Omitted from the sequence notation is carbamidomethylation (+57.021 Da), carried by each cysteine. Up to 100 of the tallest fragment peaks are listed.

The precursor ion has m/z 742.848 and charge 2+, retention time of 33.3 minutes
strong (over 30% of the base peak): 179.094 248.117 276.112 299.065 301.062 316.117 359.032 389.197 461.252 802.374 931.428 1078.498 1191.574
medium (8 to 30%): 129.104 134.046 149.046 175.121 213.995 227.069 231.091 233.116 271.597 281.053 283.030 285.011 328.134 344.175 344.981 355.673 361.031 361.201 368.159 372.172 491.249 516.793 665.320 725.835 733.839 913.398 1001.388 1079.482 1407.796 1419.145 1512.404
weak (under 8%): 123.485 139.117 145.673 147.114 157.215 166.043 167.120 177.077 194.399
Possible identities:
* (ac)-HNLFEPEDTGQR (confidence 99%)
Molecular formula: C63H93N19O23 | From protein: Kallikrein-2 (KLK2, P20151) | Location: 78-89 | Taxon: Homo sapiens | Residues the ladder does not order: H1-N2, P6-D8, T9-Q11
Matched peaks: y_1 175.121 | y_4 461.252 | y_7 802.374 | y_8 931.428 | y_9 1078.498 | y_10 1191.574 | y_8-H2O 913.398 | b_2-H2O 276.112 | b_3-H2O 389.197 | b_5-H2O 665.320 | precursor-H2O++ 733.839

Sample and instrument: Derived from Homo sapiens. Proteins were digested with trypsin. Fragmentation type: HCD.